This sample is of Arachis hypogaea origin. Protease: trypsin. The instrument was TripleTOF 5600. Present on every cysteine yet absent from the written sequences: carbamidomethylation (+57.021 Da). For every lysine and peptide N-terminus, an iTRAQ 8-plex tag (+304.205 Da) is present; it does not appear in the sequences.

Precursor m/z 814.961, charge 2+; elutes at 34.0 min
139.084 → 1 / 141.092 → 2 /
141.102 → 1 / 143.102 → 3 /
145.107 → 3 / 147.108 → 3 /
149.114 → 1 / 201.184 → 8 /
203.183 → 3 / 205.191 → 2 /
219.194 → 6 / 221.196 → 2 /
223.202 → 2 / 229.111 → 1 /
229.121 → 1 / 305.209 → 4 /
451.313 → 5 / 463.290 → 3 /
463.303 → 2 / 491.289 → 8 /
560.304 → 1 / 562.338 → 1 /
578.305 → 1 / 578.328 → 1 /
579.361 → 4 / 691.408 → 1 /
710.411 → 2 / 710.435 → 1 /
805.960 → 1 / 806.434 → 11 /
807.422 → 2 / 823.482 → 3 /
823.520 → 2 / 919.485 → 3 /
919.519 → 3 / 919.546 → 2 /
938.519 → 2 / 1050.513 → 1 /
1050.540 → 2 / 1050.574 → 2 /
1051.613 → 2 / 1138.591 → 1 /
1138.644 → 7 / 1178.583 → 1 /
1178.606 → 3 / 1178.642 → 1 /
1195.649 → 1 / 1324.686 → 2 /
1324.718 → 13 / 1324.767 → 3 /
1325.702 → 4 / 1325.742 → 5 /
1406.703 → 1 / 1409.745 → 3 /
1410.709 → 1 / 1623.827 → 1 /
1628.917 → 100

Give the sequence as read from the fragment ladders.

The precursor sits at m/z 814.961 with charge 2+, so the neutral mass is 1627.907 Da.

Reading from the C-terminal end, the y series starts at water plus a proton (19.018):
y1 451.313: +432.295 = K(+304.21)
y3 710.411: +259.098 = a gap, perhaps C(+57.02) + V, or M + Q
y5 938.519: +228.108 = a gap, perhaps D + L/I, or E + V, or M + P
y6 1051.613: +113.094 = L/I
y7 1138.644: +87.031 = S
Delta (MH+ - last y): 490.27 = W with the terminal +304.21

b-ion ladder, read starting at the N-terminus, from a single proton (1.007):
b1 491.289: +490.282 = W with the terminal +304.21
b2 578.328: +87.039 = S
b3 691.408: +113.080 = L/I
b4 806.434: +115.026 = D
b5 919.519: +113.085 = L/I
b6 1050.574: +131.055 = M
Remainder from the last b ion to MH+ minus water: 560.33 = residues not identified by this step

Across the two ladders, b 1050.574 to the complement of y 451.313: 128.03 = Q

It matches WSLDLMQK, which is 1627.922 Da by calculation. The ladders do not distinguish L from I.

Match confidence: 0.99
Marked peaks:
451.313	y1
710.411	y3
938.519	y5
1051.613	y6
1138.644	y7
491.289	b1
578.328	b2
691.408	b3
806.434	b4
919.519	b5
1050.574	b6
1178.606	b7
560.304	b2-H2O
463.303	a1
805.960	precursor-H2O 2+